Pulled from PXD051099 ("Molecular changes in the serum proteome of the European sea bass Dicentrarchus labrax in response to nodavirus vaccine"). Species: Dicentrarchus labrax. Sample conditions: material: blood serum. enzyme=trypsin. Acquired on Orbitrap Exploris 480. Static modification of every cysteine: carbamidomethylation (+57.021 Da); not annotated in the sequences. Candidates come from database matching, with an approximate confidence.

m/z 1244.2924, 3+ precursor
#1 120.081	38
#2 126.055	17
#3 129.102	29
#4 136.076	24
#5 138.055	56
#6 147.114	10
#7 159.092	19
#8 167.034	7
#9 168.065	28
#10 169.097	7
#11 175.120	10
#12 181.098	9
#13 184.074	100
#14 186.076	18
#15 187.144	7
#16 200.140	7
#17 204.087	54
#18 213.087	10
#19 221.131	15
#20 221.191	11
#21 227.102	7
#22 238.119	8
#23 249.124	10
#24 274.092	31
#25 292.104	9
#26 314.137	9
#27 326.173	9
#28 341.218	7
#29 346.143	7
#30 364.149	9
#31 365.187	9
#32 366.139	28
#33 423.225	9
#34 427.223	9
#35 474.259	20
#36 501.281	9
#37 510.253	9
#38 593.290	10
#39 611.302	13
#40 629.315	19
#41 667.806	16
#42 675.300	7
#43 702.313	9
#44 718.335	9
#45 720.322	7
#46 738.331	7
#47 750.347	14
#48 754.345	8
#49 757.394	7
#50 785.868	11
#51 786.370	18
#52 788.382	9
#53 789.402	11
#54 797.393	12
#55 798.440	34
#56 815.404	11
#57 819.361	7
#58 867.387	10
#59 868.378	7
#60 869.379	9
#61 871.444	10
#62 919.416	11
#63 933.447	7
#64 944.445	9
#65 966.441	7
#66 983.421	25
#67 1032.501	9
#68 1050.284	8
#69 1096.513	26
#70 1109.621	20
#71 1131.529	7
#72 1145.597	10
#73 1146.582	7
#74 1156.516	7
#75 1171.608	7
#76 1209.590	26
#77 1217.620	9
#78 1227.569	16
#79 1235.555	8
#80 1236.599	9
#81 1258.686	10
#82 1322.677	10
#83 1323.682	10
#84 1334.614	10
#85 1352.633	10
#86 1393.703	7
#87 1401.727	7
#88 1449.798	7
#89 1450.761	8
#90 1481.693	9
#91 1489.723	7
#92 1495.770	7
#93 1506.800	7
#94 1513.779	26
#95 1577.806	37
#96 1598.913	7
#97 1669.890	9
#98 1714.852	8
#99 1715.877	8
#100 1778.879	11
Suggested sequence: TFDSSSLEVDATVFALGLVSNPSALLINDM(+15.99)LEM(+15.99)AK
Conf.: 0.90
Mods: oxidation on M30 and oxidation on M33 | Molecular formula: C163H264N38O57S2 | Calculated mass: 3729.8369 Da | Source protein: Vitellogenin domain-containing protein (apobb.1, A0A8C4GX89) | Residues: 384-418 | Stretches of unproven order: T1-F2, S4-L7, D10-V13, F14-V19, S20-N21, P22-S23, M30-E32, M33-A34
Fragment matches: 120.08 F immonium; 1577.81 y14; 129.10 y1-H2O; 1209.59 y10; 1096.51 y9; 983.42 y8; 221.13 a2; 1778.88 y16; 789.40 y14^2; 1145.60 y10-CH4SO; 1352.63 b13; 1323.68 y11 isotope; 1334.61 b13-H2O; 867.39 b8; 147.11 y1; 249.12 b2; 1322.68 y11; 364.15 b3; 1481.69 b14-H2O; 1032.50 y9-CH4SO; 869.38 y7; 365.19 y3; 1235.56 b12-H2O; 754.35 y6; 341.22 internal LIN; 966.44 b9; 200.14 y2-H2O; 720.32 b7-H2O; 738.33 b7; 1393.70 y12; 346.14 b3-H2O